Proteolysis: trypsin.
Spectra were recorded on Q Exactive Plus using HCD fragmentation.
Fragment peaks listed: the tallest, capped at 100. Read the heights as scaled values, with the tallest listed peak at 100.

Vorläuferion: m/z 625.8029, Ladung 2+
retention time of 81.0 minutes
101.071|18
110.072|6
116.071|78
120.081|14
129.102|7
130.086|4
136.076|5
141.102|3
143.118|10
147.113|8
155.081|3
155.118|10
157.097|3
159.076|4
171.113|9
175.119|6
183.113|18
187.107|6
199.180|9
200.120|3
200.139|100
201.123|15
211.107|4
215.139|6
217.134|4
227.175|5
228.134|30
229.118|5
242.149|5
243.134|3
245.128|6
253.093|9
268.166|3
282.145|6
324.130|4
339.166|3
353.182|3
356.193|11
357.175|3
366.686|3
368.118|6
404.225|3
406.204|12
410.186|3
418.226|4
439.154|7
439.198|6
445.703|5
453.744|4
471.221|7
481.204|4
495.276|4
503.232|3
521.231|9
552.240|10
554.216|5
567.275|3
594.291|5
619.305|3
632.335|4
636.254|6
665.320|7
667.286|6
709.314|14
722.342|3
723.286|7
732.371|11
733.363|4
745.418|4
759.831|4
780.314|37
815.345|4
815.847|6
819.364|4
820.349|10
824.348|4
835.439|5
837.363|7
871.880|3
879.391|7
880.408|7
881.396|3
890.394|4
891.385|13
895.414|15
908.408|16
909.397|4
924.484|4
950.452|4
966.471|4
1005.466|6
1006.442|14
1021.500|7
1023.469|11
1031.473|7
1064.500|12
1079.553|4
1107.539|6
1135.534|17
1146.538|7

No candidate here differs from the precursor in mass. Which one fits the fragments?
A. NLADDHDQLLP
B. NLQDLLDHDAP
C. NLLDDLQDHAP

B, peptide NLQDLLDHDAP.

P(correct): 99%
Identified fragments:
immonium Q	101.071
immonium H	110.072
y_1	116.071
y_2	187.107
a_2	200.139
b_2-NH3	211.107
b_2	228.134
int(HDA)	324.130
b_3-NH3	339.166
b_3	356.193
int(LQD)	357.175
int(DHD)	368.118
int(DHDA)	439.154
y_4	439.198
b_4	471.221
int(LDHD)	481.204
y_9-H2O(2+)	503.232
y_5	554.216
b_5-NH3	567.275
y_8	895.414
y_9-H2O	1005.466
y_9-NH3	1006.442
y_9	1023.469
b_9	1064.500
a_10	1107.539
b_10	1135.534